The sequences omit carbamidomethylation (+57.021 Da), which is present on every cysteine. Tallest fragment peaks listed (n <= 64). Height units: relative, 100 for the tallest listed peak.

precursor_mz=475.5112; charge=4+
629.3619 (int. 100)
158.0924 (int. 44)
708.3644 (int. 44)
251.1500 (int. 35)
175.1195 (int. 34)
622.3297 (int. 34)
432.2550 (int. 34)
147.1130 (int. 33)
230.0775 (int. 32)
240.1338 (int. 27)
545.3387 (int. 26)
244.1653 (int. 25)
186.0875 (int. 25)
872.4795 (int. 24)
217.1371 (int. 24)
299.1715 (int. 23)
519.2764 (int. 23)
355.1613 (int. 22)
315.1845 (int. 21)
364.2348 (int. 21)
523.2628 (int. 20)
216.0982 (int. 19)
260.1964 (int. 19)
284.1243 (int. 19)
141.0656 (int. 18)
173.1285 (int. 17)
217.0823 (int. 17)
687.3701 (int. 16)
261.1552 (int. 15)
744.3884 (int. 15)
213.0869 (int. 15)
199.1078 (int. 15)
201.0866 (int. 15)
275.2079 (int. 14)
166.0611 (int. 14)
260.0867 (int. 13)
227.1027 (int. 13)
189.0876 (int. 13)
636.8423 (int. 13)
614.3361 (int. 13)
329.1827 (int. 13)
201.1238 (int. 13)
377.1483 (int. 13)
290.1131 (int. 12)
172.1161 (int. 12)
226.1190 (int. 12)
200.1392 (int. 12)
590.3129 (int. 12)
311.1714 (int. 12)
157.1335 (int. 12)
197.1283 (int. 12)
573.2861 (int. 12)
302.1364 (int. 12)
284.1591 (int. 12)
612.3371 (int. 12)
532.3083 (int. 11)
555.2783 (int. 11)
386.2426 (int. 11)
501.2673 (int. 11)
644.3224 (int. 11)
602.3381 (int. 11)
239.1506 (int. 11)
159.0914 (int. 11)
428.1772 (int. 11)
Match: NALTNLAETVKDPEQKK
ID confidence: high
Other candidates: none found
Modifications: none
Elemental formula: C81H139N23O29
Calculated mass: 1898.0109 Da
Precursor mass error: +2.5 ppm
Share of listed intensity explained: 34%
Bond coverage: 9 of 16
From protein: UTP--glucose-1-phosphate uridylyltransferase (MMYC01_210161, A0A175VPZ3)
Organism: Madurella mycetomatis
Precursor neutral mass: 1898.016 Da
Residues the ladder does not order: N1-A2, T4-L6, A7-V10, E14-Q15
Annotation: 147.1130: y1, 158.0924: a2, 186.0875: b2, 275.2079: y2, 284.1243: internal AET-H2O, 299.1715: b3, 302.1364: internal AET, 311.1714: internal LTN-H2O, 315.1845: y5++, 329.1827: internal LTN, 355.1613: internal PEQ, 386.2426: y3-NH3, 532.3083: y4, 612.3371: y5-NH3, 629.3619: y5, 636.8423: y11++, 744.3884: y6, 872.4795: y7

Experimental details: The sample material stems from Madurella mycetomatis. Conditions of this sample: strain: MM55; material: mycelia; treatment: iron limitation; time: 7 days; medium: iron-deplete yeast nitrogen base with glucose and glutamine, pH 6.5; extract: SDS lysate, FASP tryptic digest. Digestion enzyme: trypsin. Run on Q Exactive, fragmented with HCD.